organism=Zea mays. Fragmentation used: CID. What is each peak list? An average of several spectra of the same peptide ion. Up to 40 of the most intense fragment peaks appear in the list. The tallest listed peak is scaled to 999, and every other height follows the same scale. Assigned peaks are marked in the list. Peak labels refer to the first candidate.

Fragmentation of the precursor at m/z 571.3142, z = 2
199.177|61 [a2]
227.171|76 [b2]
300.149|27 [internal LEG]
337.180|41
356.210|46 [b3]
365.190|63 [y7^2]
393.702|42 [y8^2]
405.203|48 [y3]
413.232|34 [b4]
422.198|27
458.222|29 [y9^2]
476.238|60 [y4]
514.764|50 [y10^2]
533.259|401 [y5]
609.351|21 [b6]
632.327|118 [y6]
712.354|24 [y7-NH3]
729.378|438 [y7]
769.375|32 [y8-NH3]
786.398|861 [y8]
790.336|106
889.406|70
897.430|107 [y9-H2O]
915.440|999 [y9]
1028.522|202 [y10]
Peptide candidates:
* ILEGPVGATER	99%
Modified residues: none
Chemical formula: C49H84N14O17
Theoretical neutral mass: 1140.6139 Da
Bond coverage: 8 of 10